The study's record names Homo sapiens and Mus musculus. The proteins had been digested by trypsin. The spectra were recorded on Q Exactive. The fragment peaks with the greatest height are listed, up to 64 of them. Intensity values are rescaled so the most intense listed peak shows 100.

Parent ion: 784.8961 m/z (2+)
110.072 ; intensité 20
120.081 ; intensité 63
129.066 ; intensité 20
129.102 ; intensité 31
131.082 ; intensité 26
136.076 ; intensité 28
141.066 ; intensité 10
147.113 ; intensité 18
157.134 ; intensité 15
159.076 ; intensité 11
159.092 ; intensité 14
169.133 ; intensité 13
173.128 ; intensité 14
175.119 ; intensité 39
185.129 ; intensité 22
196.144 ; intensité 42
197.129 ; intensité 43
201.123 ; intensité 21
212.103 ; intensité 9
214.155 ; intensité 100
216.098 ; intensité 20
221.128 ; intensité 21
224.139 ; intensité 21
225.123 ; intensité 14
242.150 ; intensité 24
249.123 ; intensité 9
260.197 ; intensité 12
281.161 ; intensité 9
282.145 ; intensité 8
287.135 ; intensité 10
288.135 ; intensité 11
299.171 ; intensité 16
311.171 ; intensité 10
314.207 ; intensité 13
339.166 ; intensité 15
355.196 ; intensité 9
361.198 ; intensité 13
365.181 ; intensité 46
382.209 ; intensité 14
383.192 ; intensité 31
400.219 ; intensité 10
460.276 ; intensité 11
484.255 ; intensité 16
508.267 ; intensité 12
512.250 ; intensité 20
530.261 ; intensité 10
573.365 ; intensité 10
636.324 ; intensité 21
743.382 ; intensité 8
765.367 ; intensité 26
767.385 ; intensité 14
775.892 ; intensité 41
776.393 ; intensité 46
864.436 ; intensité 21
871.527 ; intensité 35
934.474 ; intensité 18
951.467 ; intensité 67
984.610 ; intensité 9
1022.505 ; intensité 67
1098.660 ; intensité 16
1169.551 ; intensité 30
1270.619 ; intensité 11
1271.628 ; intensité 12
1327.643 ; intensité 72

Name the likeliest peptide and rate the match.
1) QIGTFASVEQFWR	99%

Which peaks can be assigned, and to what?
Imm-F 120.081, internal GT-CO 131.082, internal GT-H2O 141.066, internal GT 159.076, Imm-W 159.092, y1+ 175.119, a2+ 214.155, internal TF-CO 221.128, b2-H2O+ 224.139, b2-NH3+ 225.123, b2+ 242.150, internal TF 249.123, b3-H2O+ 281.161, b3-NH3+ 282.145, b3+ 299.171, y2+ 361.198, b4-H2O+ 382.209, b4-NH3+ 383.192, b4+ 400.219, y3+ 508.267, b5-NH3+ 530.261, y4+ 636.324, y5+ 765.367, prec-H2O++ 775.892, prec-H2O++ 13C 776.393, y6+ 864.436, y7+ 951.467, y8+ 1022.505, y10+ 1270.619, y10+ 13C 1271.628, y11+ 1327.643

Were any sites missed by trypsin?
The peptide contains none.

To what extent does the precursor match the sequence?
The m/z calculates to 784.8964, so the error is -0.4 ppm.

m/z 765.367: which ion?
At m/z 765.367 the ion is y5+, which denotes the last 5 residues (EQFWR), charge 1+.

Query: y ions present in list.
y1, y2, y3, y4, y5, y6, y7, y8, y10 and y11.